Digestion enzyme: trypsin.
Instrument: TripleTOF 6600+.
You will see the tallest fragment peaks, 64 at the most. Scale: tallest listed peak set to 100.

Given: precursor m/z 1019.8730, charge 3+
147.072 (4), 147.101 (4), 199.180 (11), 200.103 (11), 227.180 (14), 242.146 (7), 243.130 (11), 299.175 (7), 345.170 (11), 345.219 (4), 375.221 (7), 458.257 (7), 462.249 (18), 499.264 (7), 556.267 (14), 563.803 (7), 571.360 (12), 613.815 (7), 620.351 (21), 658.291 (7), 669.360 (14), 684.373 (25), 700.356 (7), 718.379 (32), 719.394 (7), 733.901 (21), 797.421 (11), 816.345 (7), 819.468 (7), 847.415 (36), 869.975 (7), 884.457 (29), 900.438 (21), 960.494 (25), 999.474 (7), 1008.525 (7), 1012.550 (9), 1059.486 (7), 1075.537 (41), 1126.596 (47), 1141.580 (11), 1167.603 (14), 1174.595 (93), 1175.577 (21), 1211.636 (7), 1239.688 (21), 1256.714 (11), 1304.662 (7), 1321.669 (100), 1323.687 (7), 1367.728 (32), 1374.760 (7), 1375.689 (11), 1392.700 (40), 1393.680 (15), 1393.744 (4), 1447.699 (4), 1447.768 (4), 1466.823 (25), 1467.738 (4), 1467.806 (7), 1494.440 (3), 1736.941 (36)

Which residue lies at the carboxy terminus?
Lysine (K)

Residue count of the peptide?
Its length is 27 residues.

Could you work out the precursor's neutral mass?
3056.597 Da, found by subtracting 1.00728 from the m/z and multiplying the difference by 3.

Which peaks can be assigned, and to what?
375.221 y3, 462.249 y4, 718.379 y6, 847.415 y7, 960.494 y8, 1075.537 y9, 1174.595 y10, 1321.669 y11, 1392.700 y12, 227.180 b2, 884.457 b8, 1126.596 b10, 563.803 b10 2+, 1239.688 b11, 620.351 b11 2+, 1367.728 b12, 684.373 b12 2+, 1466.823 b13, 733.901 b13 2+, 1736.941 b16, 700.356 y6-H2O, 1304.662 y11-NH3, 1375.689 y12-NH3, 199.180 a2, 200.103 int. AQ, 458.257 int. LSEK

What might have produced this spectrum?
ILSEKPSELELQVAQAFVDLEQQSDLK
Chance of being right: 99%